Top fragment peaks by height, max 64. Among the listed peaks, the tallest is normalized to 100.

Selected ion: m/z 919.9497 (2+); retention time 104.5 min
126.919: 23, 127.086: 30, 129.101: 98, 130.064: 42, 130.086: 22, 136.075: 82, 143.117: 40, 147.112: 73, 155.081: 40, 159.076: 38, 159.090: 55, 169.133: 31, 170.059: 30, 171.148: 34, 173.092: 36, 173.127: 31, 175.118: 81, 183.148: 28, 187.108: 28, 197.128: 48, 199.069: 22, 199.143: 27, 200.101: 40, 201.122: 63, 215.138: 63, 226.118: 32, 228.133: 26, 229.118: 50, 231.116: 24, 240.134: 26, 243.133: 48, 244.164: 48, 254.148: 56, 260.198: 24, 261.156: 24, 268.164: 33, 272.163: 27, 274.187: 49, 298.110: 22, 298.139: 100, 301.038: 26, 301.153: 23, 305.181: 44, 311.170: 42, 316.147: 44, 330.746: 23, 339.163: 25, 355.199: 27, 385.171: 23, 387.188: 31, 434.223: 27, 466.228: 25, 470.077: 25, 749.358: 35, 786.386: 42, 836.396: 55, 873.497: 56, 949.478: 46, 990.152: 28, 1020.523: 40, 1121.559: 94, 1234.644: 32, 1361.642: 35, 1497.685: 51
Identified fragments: y1-H2O (129.101), y1-NH3 (130.086), y1 (147.112), y2-NH3 (201.122), b3-H2O (298.139), y3 (305.181), b3 (316.147), b4 (387.188), y4 (434.223), y7 (749.358), y8 (836.396), y9 (949.478), y10 (1020.523), y11 (1121.559), y12 (1234.644)
Interpretation: DSLASMITALSESVESAK (0.99)
Mods: none
Monoisotopic mass: 1837.8979 Da
Intensity explained: 31%
Cleavages seen: 11 of 17
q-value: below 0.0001
Protein match: Putative membrane protein (NITMOv2_3347, A0A0K2GFV9)
Protein positions: 551-568
Species: Nitrospira moscoviensis
Stretches of unproven order: D1-L3, S5-M6, E12-V14, S16-A17

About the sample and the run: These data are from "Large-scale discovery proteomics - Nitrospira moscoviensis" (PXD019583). The specimen is from Nitrospira moscoviensis. For digestion, trypsin was used. What were the spectra measured on? Q Exactive.